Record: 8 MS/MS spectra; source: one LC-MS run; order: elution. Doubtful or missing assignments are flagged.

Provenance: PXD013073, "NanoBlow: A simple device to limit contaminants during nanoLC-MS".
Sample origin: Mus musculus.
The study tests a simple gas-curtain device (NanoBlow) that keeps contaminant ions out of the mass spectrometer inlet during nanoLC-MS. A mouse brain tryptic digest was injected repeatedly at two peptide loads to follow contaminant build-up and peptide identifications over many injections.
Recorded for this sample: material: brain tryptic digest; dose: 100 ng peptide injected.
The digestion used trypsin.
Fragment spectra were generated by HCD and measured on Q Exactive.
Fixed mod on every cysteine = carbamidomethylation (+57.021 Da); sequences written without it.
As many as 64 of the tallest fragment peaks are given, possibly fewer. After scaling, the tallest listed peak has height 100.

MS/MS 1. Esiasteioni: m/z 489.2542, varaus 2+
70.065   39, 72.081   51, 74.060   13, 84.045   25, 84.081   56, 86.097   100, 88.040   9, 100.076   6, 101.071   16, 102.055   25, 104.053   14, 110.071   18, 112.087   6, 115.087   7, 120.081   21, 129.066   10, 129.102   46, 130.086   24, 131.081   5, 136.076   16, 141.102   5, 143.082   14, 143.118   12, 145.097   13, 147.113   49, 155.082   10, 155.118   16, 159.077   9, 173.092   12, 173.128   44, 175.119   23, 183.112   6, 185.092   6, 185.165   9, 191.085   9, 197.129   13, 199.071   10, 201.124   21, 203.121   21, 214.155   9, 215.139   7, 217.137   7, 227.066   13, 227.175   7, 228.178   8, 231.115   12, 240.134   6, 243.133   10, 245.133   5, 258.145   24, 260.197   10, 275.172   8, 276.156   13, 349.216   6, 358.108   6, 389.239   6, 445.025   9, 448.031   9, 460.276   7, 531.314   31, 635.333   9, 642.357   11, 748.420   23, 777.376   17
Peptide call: QIQFADQK - weak, 55%
Annotation:
147.113 → y1
275.172 → y2
129.102 → y1-H2O
130.086 → y1-NH3
258.145 → y2-NH3
101.071 → a1
214.155 → a2
84.045 → imm. Q-NH3
84.081 → imm. K-NH3
86.097 → imm. L/I
88.040 → imm. D
120.081 → imm. F

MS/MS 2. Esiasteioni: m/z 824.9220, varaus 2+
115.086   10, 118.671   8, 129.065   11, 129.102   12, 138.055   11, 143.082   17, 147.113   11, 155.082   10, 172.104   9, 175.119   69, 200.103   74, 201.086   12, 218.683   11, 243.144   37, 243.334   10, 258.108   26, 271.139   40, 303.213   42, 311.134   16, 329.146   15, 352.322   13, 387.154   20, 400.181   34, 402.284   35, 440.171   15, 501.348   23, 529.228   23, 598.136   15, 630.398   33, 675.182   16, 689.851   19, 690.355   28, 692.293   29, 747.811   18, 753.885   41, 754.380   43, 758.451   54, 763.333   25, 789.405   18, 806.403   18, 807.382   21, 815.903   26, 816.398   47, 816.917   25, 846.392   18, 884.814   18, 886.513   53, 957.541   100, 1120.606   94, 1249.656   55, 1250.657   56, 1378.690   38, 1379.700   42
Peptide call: AAGAEEYAQQEVVKR - very strong, 99%
Annotation:
175.119 → y1
303.213 → y2
402.284 → y3
501.348 → y4
630.398 → y5
758.451 → y6
886.513 → y7
957.541 → y8
1120.606 → y9
1249.656 → y10
1378.690 → y11
689.851 → y11++
753.885 → y13++
789.405 → y14++
143.082 → b2
200.103 → b3
271.139 → b4
400.181 → b5
529.228 → b6
692.293 → b7
763.333 → b8
115.086 → a2
243.144 → a4
815.903 → prec-H2O++
816.398 → prec-NH3++
129.065 → int(AG)
201.086 → int(AE)
258.108 → int(QE)
329.146 → int(AGAE)
690.355 → y11++ iso1
754.380 → y13++ iso1
1250.657 → y10 iso1
1379.700 → y11 iso1

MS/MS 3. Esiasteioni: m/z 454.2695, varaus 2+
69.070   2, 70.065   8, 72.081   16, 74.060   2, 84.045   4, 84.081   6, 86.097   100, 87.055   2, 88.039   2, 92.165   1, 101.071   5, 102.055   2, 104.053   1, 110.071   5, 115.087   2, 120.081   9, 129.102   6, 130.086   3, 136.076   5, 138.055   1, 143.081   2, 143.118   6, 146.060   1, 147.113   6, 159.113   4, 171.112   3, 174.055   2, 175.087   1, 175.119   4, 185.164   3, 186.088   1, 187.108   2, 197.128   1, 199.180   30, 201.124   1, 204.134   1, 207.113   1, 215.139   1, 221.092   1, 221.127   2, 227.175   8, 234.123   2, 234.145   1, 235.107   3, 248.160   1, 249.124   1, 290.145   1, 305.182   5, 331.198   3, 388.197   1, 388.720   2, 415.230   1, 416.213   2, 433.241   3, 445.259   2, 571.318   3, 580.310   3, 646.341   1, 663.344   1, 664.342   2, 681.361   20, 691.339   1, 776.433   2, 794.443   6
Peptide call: ILTFQGTK - very strong, 99%
Annotation:
147.113 → y1
248.160 → y2
305.182 → y3
433.241 → y4
580.310 → y5
681.361 → y6
794.443 → y7
227.175 → b2
129.102 → y1-H2O
130.086 → y1-NH3
415.230 → y4-H2O
416.213 → y4-NH3
663.344 → y6-H2O
776.433 → y7-H2O
388.720 → y7-H2O++
199.180 → a2
445.259 → prec-H2O++
186.088 → int(QG)
197.128 → int(LT-H2O)
215.139 → int(LT)
221.127 → int(TF-CO)
249.124 → int(TF)
74.060 → imm. T
84.045 → imm. Q-NH3
84.081 → imm. K-NH3
86.097 → imm. L/I
101.071 → imm. Q
120.081 → imm. F

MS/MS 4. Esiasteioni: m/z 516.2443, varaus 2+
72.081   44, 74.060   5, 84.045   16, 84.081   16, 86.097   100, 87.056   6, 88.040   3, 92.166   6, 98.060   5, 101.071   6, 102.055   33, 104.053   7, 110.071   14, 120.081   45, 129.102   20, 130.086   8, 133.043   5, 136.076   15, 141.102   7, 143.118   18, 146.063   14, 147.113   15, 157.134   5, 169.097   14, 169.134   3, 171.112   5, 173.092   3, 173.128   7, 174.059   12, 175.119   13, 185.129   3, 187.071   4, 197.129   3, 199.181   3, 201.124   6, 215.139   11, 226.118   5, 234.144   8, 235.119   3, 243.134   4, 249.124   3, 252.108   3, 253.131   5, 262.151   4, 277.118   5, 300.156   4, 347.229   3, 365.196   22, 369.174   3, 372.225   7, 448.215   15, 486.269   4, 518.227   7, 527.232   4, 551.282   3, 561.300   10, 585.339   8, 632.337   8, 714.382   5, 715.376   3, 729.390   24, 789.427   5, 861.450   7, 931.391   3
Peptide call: (ac)-MEPALGSER - very strong, 99%
Annotation:
175.119 → y1
448.215 → y4
561.300 → y5
632.337 → y6
729.390 → y7
365.196 → y7++
174.059 → b1
146.063 → a1
84.045 → imm. E-H2O
86.097 → imm. L/I
102.055 → imm. E
104.053 → imm. M
Likely also present: GLFEVNPQK [z=2] - y1 147.113, b2 171.112, y3 372.225, y4 486.269, y5 585.339, y6 714.382, y7 861.450

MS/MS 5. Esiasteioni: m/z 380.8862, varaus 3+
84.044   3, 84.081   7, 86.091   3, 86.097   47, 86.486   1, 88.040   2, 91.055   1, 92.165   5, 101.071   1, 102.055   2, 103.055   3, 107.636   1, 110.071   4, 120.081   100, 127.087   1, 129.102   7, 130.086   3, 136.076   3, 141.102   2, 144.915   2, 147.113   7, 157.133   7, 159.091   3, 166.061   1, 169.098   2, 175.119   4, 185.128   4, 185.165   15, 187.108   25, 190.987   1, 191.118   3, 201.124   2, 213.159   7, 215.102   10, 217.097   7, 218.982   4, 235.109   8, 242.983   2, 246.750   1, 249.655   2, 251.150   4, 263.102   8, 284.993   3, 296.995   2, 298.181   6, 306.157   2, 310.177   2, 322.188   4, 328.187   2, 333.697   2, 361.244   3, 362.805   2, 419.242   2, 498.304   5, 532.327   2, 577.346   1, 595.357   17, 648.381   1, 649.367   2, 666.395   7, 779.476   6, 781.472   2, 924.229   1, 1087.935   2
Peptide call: FDVLAPHLTK - very strong, 99%
Annotation:
147.113 → y1
361.244 → y3
498.304 → y4
249.655 → y4++
595.357 → y5
298.181 → y5++
666.395 → y6
333.697 → y6++
779.476 → y7
263.102 → b2
129.102 → y1-H2O
130.086 → y1-NH3
577.346 → y5-H2O
648.381 → y6-H2O
649.367 → y6-NH3
235.109 → a2
141.102 → int(AP-CO)
157.133 → int(LA-CO)
169.098 → int(AP)
185.128 → int(LA)
185.165 → int(VL-CO)
187.108 → int(DV-CO)
213.159 → int(VL)
215.102 → int(DV)
251.150 → int(HL)
306.157 → int(APH)
328.187 → int(DVL)
419.242 → int(LAPH)
84.081 → imm. K-NH3
86.097 → imm. L/I
88.040 → imm. D
110.071 → imm. H
120.081 → imm. F

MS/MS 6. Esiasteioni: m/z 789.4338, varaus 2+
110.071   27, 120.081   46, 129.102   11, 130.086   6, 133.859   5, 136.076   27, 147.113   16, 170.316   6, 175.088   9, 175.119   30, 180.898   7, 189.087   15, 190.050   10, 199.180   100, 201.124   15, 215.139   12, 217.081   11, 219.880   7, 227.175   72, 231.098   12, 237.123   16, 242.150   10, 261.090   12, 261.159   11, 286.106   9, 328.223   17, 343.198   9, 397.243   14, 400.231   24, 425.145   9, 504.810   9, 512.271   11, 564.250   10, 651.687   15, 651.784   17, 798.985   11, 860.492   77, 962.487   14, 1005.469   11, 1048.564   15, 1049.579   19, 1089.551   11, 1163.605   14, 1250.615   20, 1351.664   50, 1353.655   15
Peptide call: LITSDSTPSVSLVMK - strong, 90%
Annotation:
147.113 → y1
860.492 → y8
1048.564 → y10
1163.605 → y11
1250.615 → y12
1351.664 → y13
227.175 → b2
328.223 → b3
129.102 → y1-H2O
130.086 → y1-NH3
397.243 → b4-H2O
512.271 → b5-H2O
199.180 → a2
189.087 → int(TS)
201.124 → int(SL)
215.139 → int(IT)

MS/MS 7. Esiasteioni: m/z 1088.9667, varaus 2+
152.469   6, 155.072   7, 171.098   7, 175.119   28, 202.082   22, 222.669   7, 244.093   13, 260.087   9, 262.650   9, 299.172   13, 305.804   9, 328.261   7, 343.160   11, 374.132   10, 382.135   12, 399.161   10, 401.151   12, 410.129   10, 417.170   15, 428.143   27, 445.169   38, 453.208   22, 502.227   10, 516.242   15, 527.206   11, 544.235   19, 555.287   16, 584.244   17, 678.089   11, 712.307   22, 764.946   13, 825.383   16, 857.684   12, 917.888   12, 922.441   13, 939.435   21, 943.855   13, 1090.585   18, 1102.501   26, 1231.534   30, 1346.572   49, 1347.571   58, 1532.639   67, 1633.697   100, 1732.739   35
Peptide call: NSDGAVTWDEYNIQMYDR - very strong, 99%
Annotation:
175.119 → y1
453.208 → y3
584.244 → y4
712.307 → y5
825.383 → y6
939.435 → y7
1102.501 → y8
1231.534 → y9
1346.572 → y10
1532.639 → y11
1633.697 → y12
1732.739 → y13
202.082 → b2
374.132 → b4
445.169 → b5
544.235 → b6
428.143 → b5-NH3
527.206 → b6-NH3
417.170 → a5
516.242 → a6
244.093 → int(DGA)
260.087 → int(SDG)
343.160 → int(DGAV)
502.227 → int(VTWD)
1347.571 → y10 iso1

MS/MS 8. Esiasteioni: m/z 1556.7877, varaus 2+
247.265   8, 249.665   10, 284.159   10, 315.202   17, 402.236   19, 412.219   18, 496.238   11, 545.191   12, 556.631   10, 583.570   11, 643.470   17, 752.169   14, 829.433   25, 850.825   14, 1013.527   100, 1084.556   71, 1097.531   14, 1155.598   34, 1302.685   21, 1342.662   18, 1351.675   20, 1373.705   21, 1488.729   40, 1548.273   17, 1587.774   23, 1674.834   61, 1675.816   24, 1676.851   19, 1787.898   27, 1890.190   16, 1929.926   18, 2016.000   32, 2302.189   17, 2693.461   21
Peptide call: GASPVPESSLTADLLSVDAFAAPSPASTASPAK - strong, 90%
Annotation:
315.202 → y3
402.236 → y4
829.433 → y9
1013.527 → y11
1084.556 → y12
1155.598 → y13
1302.685 → y14
1373.705 → y15
1488.729 → y16
1587.774 → y17
1674.834 → y18
1787.898 → y19
2016.000 → y21
412.219 → b5
1097.531 → b12
1342.662 → y28-NH3++
1548.273 → prec-NH3++
284.159 → int(SPV)